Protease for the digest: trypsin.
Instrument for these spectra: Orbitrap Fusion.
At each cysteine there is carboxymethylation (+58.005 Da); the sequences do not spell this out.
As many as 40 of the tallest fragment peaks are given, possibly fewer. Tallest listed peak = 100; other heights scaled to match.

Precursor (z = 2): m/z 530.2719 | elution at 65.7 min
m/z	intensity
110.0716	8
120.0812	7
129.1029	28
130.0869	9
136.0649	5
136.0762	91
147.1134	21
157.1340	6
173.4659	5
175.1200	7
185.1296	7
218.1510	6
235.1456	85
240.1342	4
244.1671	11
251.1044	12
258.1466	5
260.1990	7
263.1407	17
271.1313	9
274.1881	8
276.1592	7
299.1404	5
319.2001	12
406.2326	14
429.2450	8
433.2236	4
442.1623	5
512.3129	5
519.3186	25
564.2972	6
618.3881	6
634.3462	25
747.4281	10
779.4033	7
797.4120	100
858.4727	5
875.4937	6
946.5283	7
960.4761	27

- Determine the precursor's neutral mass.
  1058.529 Da, which is the difference m/z − 1.00728 multiplied by 2.

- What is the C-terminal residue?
  K = lysine.

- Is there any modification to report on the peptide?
  No modification to report.

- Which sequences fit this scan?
  VYYDISTAK
ID confidence: secure, 99%

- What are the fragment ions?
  {"y1": 147.1134, "y2": 218.1510, "y3": 319.2001, "y4": 406.2326, "y5": 519.3186, "y6": 634.3462, "y7": 797.4120, "y8": 960.4761, "b2": 263.1407, "y1-H2O": 129.1029, "y1-NH3": 130.0869, "y7-H2O": 779.4033, "a2": 235.1456, "internal YYD": 442.1623, "Imm-Y": 136.0762}
Likely interfering peptide: IAQEIASLSK, charge 2, m/z 530.31; its peaks: b2 185.1296, y6 618.3881, y7 747.4281, y8 875.4937, y9 946.5283